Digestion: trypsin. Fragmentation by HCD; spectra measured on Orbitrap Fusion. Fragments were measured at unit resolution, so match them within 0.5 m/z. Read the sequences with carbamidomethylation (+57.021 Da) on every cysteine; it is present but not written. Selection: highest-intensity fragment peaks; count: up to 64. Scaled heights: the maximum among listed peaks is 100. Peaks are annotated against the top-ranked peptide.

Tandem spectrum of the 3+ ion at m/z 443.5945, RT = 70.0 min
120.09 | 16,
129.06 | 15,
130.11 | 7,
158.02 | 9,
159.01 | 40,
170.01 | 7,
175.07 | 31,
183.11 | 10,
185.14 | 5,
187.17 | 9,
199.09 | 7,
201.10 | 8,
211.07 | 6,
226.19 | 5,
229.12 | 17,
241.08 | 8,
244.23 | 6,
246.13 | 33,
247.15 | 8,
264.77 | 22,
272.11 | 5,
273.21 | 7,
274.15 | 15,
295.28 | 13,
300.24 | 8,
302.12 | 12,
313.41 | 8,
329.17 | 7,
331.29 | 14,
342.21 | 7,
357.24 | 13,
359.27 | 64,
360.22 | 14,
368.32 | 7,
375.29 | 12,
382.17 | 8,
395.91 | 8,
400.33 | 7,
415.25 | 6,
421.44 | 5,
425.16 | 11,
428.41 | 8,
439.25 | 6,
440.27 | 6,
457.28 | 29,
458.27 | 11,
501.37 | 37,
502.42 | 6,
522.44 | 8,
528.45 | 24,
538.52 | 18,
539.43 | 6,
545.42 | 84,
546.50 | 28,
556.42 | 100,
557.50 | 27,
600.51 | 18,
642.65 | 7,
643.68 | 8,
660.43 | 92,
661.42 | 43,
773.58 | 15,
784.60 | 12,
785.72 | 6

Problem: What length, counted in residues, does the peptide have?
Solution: The peptide is 12 residues long.

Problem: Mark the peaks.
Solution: {"immonium W": 159.01, "y(1)": 175.07, "b(5)^2 or y(2)-17": 229.12, "y(2)": 246.13, "y(4)^2": 273.21, "b(3)-18": 295.28, "b(3)": 313.41, "y(3)-17": 342.21, "y(3)": 359.27, "y(3) isotope": 360.22, "b(4)": 400.33, "b(5)-18": 439.25, "b(5)": 457.28, "b(5) isotope": 458.27, "y(4)": 545.42, "y(4) isotope": 546.50, "b(6)": 556.42, "b(6) isotope": 557.50, "y(5)": 660.43, "y(5) isotope": 661.42, "y(6)": 773.58, "b(8)": 784.60, "b(8) isotope": 785.72}

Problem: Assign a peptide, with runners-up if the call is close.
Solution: KALSGVIDWLAR, 0.99

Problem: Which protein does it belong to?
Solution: Putative glutamate--cysteine ligase 2 (KEC54_26625, A0AAX3WEC7), residues 357 to 368; the same sequence is also encoded elsewhere (other genes: 2).

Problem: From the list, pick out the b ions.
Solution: b3, b4, b5, b6 and b8.

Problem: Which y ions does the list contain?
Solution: y1, y2, y3, y4, y5 and y6.

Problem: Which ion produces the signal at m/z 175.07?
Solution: The m/z 175.07 peak is y(1), meaning the last residue (R), charge 1+.